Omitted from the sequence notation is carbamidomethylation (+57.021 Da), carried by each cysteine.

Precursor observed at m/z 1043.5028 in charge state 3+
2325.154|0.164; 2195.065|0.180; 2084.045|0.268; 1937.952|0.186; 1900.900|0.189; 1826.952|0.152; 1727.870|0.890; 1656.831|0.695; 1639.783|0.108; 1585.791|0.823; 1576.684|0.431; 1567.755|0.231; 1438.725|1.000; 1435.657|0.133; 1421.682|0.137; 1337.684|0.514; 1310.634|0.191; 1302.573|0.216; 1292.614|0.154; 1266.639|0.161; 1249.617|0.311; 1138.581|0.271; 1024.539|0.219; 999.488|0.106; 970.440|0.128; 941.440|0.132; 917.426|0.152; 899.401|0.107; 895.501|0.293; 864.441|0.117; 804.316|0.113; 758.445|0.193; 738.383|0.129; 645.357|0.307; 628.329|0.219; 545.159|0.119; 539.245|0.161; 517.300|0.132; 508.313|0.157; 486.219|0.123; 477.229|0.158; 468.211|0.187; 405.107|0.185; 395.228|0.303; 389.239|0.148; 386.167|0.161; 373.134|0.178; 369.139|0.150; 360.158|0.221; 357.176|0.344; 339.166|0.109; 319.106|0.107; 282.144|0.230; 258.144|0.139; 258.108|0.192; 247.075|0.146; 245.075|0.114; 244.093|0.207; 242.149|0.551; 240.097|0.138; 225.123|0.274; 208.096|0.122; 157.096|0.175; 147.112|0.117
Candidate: LQDECSALQEQVAAFTAQNEHIQQLEK
Confidence: 0.99
Close rivals: nothing close
Mods: only the fixed ones | Chemical formula: C132H210N38O48S | Calculated mass: 3127.4880 Da | Backbone bonds with an ion: 20 of 26 | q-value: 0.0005
Assignments:
y1+ 147.112
b2-NH3+ 225.123
internal-QE-H2O 240.097
b2+ 242.149
internal-QD 244.093
internal-DE 245.075
internal-QE 258.108
y2-H2O+ 258.144
internal-CSA 319.106
b3-H2O+ 339.166
b3+ 357.176
internal-QDE 373.134
internal-QEQ 386.167
y3+ 389.239
internal-DEC 405.107
b4-H2O+ 468.211
b4+ 486.219
y4+ 517.300
y5-NH3+ 628.329
y5+ 645.357
y6+ 758.445
b7+ 804.316
y15++ 864.441
y7+ 895.501
b8-H2O+ 899.401
y8+ 1024.539
y9+ 1138.581
y10-NH3+ 1249.617
y10+ 1266.639
b11+ 1302.573
y11+ 1337.684
y12-NH3+ 1421.682
y25-NH3++ 1435.657
y12+ 1438.725
y13+ 1585.791
y14-NH3+ 1639.783
y14+ 1656.831
y15+ 1727.870
y16+ 1826.952
y17-NH3+ 1937.952
y18+ 2084.045
y19-NH3+ 2195.065
y20+ 2325.154

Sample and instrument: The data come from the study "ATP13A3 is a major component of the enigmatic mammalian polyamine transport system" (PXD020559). The sample comes from Cricetulus griseus. Sample details: strain: CHO cells; material: cells; extract: membrane fraction. Proteins were proteolysed with trypsin. The mass spectrometer was Q Exactive HF. Processing: isotope clusters collapsed and converted to charge 1; other peaks left as measured.